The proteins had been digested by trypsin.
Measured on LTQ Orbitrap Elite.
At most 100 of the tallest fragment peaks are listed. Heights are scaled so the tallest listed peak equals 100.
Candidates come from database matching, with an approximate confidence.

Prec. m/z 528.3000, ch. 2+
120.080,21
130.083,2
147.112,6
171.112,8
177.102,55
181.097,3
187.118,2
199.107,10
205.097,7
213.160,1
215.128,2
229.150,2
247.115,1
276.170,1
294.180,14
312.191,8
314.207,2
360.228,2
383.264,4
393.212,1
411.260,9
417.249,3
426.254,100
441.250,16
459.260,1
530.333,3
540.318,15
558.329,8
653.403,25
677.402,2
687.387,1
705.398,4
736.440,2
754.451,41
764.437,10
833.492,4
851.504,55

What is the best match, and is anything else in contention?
{"GFPTLVFFK": 0.99}

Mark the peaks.
y1 +K 147.112
y2 +F 294.180
y3 +F 441.250
y4 +V 540.318
y5 +L 653.403
y6 +T 754.451
y7 +P 851.504
y7^2 426.254
b2 +GF 205.097
y2-18 276.170
y6-18 736.440
y7-18 833.492
y7-18^2 417.249
a2 177.102
PT-28 internal 171.112
PT-18 internal 181.097
PT internal 199.107
LV internal 213.160
PTL internal 312.191
TLV internal 314.207
LVF internal 360.228
PTLV internal 411.260
FPTL internal 459.260
PTLVF internal 558.329
PTLVFF internal 705.398
immonium F 120.080

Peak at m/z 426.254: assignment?
Peak at m/z 426.254, assigned y7^2: the last 7 residues (PTLVFFK), charge 2+.

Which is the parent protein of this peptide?
Thioredoxin domain-containing protein (PSON_ATCC_30995.1.T0460141, A0A8S1MVK9, Paramecium sonneborni), residues 93 to 101; the same sequence is also encoded elsewhere (other genes: 1).

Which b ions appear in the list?
b2.